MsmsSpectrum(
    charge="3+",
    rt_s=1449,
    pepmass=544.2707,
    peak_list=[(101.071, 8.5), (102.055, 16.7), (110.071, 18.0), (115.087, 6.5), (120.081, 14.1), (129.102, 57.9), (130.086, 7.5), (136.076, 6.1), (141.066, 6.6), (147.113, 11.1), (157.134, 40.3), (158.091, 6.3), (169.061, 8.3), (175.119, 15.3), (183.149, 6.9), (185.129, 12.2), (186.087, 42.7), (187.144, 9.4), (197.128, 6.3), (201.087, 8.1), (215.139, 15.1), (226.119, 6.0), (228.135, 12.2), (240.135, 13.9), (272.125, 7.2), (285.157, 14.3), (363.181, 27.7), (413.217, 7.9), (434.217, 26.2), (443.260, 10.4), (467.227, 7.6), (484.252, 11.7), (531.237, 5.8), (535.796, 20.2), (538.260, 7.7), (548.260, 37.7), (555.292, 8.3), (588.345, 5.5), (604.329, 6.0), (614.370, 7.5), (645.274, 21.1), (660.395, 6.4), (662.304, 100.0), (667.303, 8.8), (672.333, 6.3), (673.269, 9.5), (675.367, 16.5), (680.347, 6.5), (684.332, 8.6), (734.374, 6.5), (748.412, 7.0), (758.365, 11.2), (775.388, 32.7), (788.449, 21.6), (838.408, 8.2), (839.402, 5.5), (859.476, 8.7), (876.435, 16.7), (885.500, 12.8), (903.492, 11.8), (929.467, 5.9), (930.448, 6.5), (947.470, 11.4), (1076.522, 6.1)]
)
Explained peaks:
* 662.304 = y6
* 186.087 = b2
* 548.260 = y5
* 775.388 = y7
* 363.181 = y3
* 434.217 = y4
* 645.274 = y6-NH3
* 102.055 = imm(E)
* 876.435 = y8
* 175.119 = y1
* 215.139 = internal-TL
* 285.157 = b3
* 228.135 = internal-VQ
* 484.252 = b5
* 947.470 = y9
* 758.365 = y7-NH3
* 187.144 = internal-TL-CO
* 667.303 = b7-NH3
* 684.332 = b7
* 101.071 = imm(Q)
* 555.292 = b6
* 169.061 = b2-NH3
* 838.408 = b9-H2O
* 201.087 = internal-AE
* 413.217 = b4
* 467.227 = b5-NH3
* 272.125 = internal-AAE
* 930.448 = y9-NH3
* 158.091 = a2
* 197.128 = internal-TL-H2O
* 1076.522 = y10
* 929.467 = y9-H2O
* 531.237 = y5-NH3
Ranked matches:
1. ANVQAAEATLNNAGMR, 99%
Elemental formula: C65H111N23O24S
Monoisotopic mass: 1629.7893 Da
Precursor error: +0.6 ppm
Matched intensity: 59%
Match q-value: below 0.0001
Stretches of unproven order: A1-N2, G14-M15

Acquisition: The sample derives from Akkermansia muciniphila ATCC BAA-835. Conditions of this sample: strain: MucT (ATCC BAA-835); material: cells; medium: basal medium; treatment: vehicle control; time: 12 h. Proteins were digested with trypsin. MS2 spectra: HCD, acquired on Orbitrap Exploris 480.